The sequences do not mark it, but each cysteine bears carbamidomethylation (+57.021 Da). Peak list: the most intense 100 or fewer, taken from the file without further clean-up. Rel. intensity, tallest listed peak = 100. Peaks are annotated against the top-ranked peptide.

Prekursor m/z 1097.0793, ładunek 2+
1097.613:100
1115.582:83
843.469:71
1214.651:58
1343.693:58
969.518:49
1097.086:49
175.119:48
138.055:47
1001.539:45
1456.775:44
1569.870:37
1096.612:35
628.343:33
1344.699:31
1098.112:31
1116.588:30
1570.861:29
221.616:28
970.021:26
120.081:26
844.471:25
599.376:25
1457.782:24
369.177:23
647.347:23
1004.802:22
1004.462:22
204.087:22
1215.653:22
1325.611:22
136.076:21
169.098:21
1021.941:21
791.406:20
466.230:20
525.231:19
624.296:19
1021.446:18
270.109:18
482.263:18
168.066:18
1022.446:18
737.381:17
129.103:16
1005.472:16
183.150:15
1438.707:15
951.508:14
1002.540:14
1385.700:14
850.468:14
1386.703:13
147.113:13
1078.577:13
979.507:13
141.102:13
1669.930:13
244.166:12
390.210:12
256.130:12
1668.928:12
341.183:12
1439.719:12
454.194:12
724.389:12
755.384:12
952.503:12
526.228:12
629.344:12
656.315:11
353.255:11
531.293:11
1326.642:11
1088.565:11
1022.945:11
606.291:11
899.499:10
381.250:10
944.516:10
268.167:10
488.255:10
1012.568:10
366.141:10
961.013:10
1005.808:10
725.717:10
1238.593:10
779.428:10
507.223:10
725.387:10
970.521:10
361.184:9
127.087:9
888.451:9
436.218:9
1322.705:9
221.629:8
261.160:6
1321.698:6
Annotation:
141.102,a2
169.098,b2
175.119,y1
256.130,b3
270.109,internal-PGD
341.183,internal-PVSG
369.177,internal-PGDV
390.210,y3
454.194,internal-PSPGD
482.263,internal-PGDVL
507.223,b6-H2O
525.231,b6
606.291,b7-H2O
624.296,b7
647.347,y6
737.381,b8
843.469,y8
844.471,y8 iso1
850.468,b9
944.516,y9
961.013,y19-NH3²⁺
969.518,y19²⁺
970.021,y19²⁺ iso1
970.521,y19²⁺ iso2
979.507,b10
1001.539,y10
1002.540,y10 iso1
1078.577,b11
1088.565,p-NH3²⁺
1097.086,p²⁺
1115.582,y11
1116.588,y11 iso1
1214.651,y12
1215.653,y12 iso1
1343.693,y13
1344.699,y13 iso1
1456.775,y14
1457.782,y14 iso1
1569.870,y15
1570.861,y15 iso1
1668.928,y16
1669.930,y16 iso1
Proposed peptide: APSPGDVLLEVNGTPVSGLTNR
Conf.: 99%
Mods: none
Calculated mass: 2192.1437 Da
Explained intensity: 53%
Cleavages seen: 14 of 21
Protein match: Membrane-associated guanylate kinase, WW and PDZ domain-containing protein 3 (MAGI3, Q5TCQ9)
Residues: 64-85
Observed mass: 2192.144 Da

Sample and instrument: The material is from Homo sapiens. Conditions of this sample: material: kidney tissue; method: LC-MS/MS, Q Exactive HF. Enzyme: trypsin. How were the ions fragmented? By HCD.